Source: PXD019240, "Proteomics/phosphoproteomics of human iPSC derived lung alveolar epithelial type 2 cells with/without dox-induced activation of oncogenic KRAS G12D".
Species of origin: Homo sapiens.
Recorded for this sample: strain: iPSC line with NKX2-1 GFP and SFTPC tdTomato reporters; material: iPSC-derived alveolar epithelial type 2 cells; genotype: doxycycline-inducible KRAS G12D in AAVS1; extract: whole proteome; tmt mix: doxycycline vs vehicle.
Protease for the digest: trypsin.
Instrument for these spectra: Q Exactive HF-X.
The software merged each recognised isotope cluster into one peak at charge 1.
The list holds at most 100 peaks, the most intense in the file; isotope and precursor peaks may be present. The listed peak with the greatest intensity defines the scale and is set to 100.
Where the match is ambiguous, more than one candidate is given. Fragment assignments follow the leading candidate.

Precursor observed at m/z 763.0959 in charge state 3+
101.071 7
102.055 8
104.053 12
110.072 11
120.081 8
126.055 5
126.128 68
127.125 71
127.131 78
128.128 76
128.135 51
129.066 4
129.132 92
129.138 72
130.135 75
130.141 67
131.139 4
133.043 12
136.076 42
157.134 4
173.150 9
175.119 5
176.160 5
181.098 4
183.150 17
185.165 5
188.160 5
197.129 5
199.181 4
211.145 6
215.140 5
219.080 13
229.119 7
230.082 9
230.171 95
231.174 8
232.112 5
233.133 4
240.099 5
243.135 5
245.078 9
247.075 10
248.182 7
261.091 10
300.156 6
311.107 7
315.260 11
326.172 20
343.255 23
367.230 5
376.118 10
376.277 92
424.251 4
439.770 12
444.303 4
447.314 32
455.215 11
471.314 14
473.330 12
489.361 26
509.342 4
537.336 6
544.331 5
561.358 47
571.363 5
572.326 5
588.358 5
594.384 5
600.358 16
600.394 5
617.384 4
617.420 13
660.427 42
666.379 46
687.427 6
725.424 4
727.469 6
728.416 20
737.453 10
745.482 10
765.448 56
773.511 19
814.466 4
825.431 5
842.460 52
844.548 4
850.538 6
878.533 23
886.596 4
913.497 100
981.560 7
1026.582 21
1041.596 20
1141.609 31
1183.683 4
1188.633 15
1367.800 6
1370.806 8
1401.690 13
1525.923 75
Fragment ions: 376.277 -> y1; 447.314 -> y2; 561.358 -> y3; 660.427 -> y4; 773.511 -> y5; 886.596 -> y6; 343.255 -> b1; 471.314 -> b2; 600.358 -> b3; 728.416 -> b4; 842.460 -> b5; 913.497 -> b6; 1026.582 -> b7; 1141.609 -> b8; 1401.690 -> b10; 544.331 -> y3-NH3; 825.431 -> b5-NH3; 315.260 -> a1; 814.466 -> a5; 300.156 -> int AID; 376.118 -> int DME; 101.071 -> imm. Q; 102.055 -> imm. E; 104.053 -> imm. M; 230.171 -> intact tag; 126.128 -> tag reporter; 127.125 -> tag reporter; 127.131 -> tag reporter; 128.128 -> tag reporter; 128.135 -> tag reporter; 129.132 -> tag reporter; 129.138 -> tag reporter; 130.135 -> tag reporter; 130.141 -> tag reporter; 131.139 -> tag reporter; 231.174 -> intact tag M+1
Peptide call: (+229.16)-LQEQNAIDMEIIVNAK(+229.16)
Reliability: 0.99
Modified residues: a TMT 6/10/11-plex tag on the N-terminus and a TMT 6/10/11-plex tag on K16
Monoisotopic mass: 2286.2659 Da
Matched intensity: 66%
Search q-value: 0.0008
Organism: Homo sapiens
Observed mass: 2286.266 Da
Order not fixed by the main ion series: M9-E10